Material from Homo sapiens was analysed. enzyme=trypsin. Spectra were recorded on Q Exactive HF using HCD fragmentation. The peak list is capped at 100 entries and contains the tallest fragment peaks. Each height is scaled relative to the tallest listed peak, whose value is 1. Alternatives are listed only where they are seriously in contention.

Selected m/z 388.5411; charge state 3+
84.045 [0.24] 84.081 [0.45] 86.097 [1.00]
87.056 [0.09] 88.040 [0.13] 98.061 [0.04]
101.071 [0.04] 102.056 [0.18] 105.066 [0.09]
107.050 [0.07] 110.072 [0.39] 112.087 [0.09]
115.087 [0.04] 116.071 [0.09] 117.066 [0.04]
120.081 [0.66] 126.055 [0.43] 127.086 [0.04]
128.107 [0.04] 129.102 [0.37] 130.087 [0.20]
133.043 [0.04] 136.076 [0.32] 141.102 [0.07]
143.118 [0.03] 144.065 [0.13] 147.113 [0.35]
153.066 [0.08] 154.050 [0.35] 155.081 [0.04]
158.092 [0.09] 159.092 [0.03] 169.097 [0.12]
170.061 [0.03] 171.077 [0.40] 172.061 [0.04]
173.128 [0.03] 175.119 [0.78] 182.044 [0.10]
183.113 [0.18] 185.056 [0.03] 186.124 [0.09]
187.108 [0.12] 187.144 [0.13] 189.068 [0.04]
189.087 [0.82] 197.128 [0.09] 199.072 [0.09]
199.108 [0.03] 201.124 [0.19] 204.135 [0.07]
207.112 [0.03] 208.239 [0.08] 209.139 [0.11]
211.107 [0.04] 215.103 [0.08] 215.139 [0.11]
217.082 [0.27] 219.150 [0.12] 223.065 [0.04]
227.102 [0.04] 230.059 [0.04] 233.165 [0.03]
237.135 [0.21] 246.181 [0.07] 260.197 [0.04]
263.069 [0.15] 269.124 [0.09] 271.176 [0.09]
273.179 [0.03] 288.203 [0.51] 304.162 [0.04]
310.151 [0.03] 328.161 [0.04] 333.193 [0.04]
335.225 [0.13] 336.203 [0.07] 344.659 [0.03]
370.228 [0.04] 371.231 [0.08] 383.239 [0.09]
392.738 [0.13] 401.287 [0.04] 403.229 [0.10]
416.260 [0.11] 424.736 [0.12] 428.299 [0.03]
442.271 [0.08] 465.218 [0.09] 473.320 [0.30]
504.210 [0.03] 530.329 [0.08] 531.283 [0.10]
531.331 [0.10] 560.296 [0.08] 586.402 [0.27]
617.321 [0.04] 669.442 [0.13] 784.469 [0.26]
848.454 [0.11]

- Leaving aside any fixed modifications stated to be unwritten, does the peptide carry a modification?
  Yes. The peptide carries the following: oxidation on M5 and carbamidomethylation on K7.

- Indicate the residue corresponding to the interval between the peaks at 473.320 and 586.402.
  The step is 113.082; leucine or isoleucine (L/I) has residue mass 113.084 and matches it.

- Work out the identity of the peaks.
  175.119 -> y1; 288.203 -> y2; 473.320 -> y3; 586.402 -> y4; 424.736 -> y6++; 217.082 -> b2; 158.092 -> y1-NH3; 271.176 -> y2-NH3; 669.442 -> y5-CH4SO; 784.469 -> y6-CH4SO; 392.738 -> y6-CH4SO++; 199.072 -> b2-H2O; 189.087 -> a2; 84.045 -> imm. E-H2O; 86.097 -> imm. L/I; 88.040 -> imm. D; 102.056 -> imm. E; 112.087 -> imm. R-NH3

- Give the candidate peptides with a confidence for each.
  SEVDM(ox)LK(cam)IR (90%)

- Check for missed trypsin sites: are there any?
  Zero missed sites.

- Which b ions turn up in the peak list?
  b2.